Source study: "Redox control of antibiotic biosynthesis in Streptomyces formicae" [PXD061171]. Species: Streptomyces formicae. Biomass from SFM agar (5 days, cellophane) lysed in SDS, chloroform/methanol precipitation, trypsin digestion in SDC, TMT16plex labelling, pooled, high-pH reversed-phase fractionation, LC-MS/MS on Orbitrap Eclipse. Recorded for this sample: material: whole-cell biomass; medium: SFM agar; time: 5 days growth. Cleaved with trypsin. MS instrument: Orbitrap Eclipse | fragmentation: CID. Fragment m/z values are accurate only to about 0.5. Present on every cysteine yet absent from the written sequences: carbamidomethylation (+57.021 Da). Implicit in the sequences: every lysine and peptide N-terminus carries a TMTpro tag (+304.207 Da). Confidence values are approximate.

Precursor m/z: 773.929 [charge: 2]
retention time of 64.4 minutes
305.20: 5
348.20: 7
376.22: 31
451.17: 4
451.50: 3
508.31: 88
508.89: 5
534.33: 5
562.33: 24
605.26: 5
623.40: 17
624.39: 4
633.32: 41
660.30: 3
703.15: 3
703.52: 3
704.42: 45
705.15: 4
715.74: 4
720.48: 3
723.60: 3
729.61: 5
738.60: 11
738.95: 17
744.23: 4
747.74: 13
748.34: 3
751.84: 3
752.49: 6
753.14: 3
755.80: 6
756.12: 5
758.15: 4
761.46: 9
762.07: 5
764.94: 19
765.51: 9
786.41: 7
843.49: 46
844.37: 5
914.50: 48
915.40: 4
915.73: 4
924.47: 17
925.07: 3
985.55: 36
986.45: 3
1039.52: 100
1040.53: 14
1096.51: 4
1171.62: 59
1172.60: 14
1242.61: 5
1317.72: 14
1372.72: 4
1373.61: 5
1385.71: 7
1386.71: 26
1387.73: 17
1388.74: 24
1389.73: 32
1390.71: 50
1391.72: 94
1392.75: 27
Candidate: AWAAGYDGK
Confidence in the match: firm
Molecular formula: C59[13C]14H109N13[15N]4O19; Share of listed intensity explained: 59%; Precursor neutral mass: 1545.843 Da; Stretches of unproven order: none
Annotated peaks: 348.20 = a1 | 376.22 = b1 | 508.31 = y2 | 534.33 = a2 | 562.33 = b2 | 623.40 = y3 | 624.39 = y3 iso1 | 633.32 = b3 | 704.42 = b4 | 761.46 = b5 | 764.94 = precursor-H2O 2+ | 786.41 = y4 | 843.49 = y5 | 844.37 = y5 iso1 | 914.50 = y6 | 915.40 = y6 iso1 | 924.47 = b6 | 985.55 = y7 | 986.45 = y7 iso1 | 1039.52 = b7 | 1040.53 = b7 iso1 | 1096.51 = b8 | 1171.62 = y8 | 1172.60 = y8 iso1